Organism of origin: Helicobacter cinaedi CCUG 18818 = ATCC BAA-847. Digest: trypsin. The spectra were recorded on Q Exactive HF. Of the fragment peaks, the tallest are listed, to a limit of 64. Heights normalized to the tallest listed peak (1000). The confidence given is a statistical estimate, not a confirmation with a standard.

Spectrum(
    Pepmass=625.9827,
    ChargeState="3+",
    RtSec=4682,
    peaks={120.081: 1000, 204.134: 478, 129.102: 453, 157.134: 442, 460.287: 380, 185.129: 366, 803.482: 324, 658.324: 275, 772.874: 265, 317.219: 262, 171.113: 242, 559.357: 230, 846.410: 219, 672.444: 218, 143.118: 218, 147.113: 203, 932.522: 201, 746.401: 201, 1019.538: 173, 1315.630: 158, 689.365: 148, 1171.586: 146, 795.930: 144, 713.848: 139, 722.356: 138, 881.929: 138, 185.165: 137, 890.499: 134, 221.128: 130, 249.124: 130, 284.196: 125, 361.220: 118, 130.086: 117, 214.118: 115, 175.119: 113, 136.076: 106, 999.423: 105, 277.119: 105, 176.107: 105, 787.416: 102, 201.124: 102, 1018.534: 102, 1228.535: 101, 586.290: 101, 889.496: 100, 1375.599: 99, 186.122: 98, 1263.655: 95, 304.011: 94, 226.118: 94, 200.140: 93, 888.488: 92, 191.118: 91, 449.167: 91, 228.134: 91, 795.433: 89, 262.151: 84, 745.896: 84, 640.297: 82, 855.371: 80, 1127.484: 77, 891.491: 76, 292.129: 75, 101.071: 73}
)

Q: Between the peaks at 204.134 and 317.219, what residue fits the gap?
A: The distance between the peaks is 113.085, which fits the residue mass of leucine or isoleucine (L/I), 113.084.

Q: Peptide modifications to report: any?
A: None.

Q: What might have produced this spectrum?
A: IAFTQGSPNRDWGEIGK, 0.99

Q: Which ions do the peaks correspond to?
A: {"y1": 147.113, "y2": 204.134, "y3": 317.219, "y6": 689.365, "y10": 1171.586, "y12": 1315.630, "y12^2": 658.324, "y13^2": 722.356, "y14^2": 772.874, "y15^2": 846.410, "y16^2": 881.929, "b2": 185.129, "y1-H2O": 129.102, "y1-NH3": 130.086, "y2-H2O": 186.122, "a2": 157.134, "IG-CO internal": 143.118, "IG internal": 171.113, "FT-CO internal": 221.128, "FT internal": 249.124, "Imm-Q": 101.071, "Imm-F": 120.081}

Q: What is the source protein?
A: Outer membrane protein (HCBAA847_1840, A0AAI8QHQ9), residues 265 to 281.

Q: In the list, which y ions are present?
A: y1, y2, y3, y6, y10, y12, y13, y14, y15 and y16.

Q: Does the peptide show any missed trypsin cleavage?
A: 1 found, after R10.